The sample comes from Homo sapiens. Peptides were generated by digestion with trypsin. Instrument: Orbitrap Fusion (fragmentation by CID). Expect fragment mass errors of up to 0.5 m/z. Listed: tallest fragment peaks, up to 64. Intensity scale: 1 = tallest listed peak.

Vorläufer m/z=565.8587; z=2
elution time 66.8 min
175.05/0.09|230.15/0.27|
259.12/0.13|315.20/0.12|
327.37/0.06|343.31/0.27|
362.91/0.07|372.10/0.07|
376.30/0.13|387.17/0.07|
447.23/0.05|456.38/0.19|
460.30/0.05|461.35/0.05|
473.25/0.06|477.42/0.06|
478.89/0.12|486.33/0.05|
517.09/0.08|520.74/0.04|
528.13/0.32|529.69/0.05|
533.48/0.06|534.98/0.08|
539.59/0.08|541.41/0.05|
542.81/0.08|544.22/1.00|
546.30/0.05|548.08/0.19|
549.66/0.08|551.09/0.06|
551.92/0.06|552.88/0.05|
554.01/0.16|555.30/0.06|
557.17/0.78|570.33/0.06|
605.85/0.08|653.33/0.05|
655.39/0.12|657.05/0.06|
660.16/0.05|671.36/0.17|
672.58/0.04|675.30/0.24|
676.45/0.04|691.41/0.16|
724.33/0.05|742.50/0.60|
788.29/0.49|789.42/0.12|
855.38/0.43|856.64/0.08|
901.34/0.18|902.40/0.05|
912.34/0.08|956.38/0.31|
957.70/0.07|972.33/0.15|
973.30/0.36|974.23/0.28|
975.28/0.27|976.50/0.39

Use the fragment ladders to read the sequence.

For the precursor at m/z 565.8587 in charge state 2+, the neutral mass is 1129.703 Da.

y series, C-terminal residue first, counted from water plus a proton (19.018):
y1 175.05: +156.03 = R
y? 460.30: +285.25 = a gap that could be E + R, or V + W
y? 675.30: +215.00 = a gap that could be N + T, or Q + S
y? 788.29: +112.99 = L/I
How far from the last y ion to MH+? 342.42 = L/I with the terminal +229.16

Start at 1.007 (a proton) and follow the b series from the N-terminus:
b1 343.31: +342.30 = L/I with the terminal +229.16
b2 456.38: +113.07 = L/I
b3 570.33: +113.95 = N
b4 671.36: +101.03 = T
b5 742.50: +71.14 = A
b6 855.38: +112.88 = L/I
b7 956.38: +101.00 = T
From: last b ion; to: whole peptide (MH+ - H2O); difference: 156.32 = R

Sequence matched: (tmt)-LLNTAITR (theoretical mass 1129.702 Da). The steps do not tell L from I, so the letters chosen there are not shown by the ladders.

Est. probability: 99%
Annotated peaks: y1 at 175.05, y4 at 460.30, y6 at 675.30, y7 at 788.29, b1 at 343.31, b2 at 456.38, b3 at 570.33, b4 at 671.36, b5 at 742.50, b6 at 855.38, b7 at 956.38, y2-NH3 at 259.12, y3-NH3 at 372.10, b4-H2O at 653.33, b5-H2O at 724.33, a1 at 315.20, prec-H2O²⁺ at 557.17, y6+i at 676.45, y7+i at 789.42